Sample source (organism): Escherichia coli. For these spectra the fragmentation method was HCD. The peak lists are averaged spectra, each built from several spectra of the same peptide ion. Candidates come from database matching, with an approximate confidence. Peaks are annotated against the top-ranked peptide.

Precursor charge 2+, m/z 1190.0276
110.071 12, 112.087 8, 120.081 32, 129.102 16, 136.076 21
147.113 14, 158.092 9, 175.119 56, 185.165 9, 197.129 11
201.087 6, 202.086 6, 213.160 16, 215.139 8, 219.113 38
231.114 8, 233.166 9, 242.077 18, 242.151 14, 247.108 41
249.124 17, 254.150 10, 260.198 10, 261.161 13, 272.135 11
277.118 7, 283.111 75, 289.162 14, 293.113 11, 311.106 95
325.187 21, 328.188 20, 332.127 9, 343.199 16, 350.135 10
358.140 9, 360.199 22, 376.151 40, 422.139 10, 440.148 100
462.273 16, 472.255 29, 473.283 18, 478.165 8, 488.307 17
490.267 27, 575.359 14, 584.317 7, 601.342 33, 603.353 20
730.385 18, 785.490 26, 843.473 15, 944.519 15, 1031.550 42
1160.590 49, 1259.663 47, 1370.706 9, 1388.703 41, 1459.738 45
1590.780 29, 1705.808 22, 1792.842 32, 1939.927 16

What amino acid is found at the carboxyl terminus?
Arginine, R.

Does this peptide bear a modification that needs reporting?
Yes; oxidation on M1.

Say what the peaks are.
440.148: b3, 311.106: b2, 283.111: a2, 175.119: y1, 1160.590: y10, 1259.663: y11, 1459.738: y13, 1031.550: y9, 1388.703: y12, 247.108: b2-CH4SO, 376.151: b3-CH4SO, 601.342: y5, 120.081: imm F, 1792.842: y16, 1590.780: y14, 360.199: y3, 1705.808: y15, 136.076: imm Y, 730.385: y6, 473.283: y4, 249.124: internal EF-CO, 843.473: y7, 944.519: y8, 242.151: internal QL, 289.162: y2, 293.113: internal YE, 272.135: y2-NH3, 197.129: internal TL-H2O, 350.135: internal FSD, 422.139: b3-H2O, 332.127: internal MAE, 158.092: y1-NH3, 112.087: imm R-NH3, 215.139: internal TL, 584.317: y5-NH3, 277.118: internal EF, 201.087: internal AE

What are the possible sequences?
M(+15.99)YEFSDMAEVESTLEQLANR (prob. 0.99)

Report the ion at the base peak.
You are looking at b3 at m/z 440.148, which corresponds to the first 3 residues (MYE), charge 1+.

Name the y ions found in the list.
y1, y2, y3, y4, y5, y6, y7, y8, y9, y10, y11, y12, y13, y14, y15 and y16.

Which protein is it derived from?
UPF0502 protein YceH (yceH, P29217), residues 124 to 143.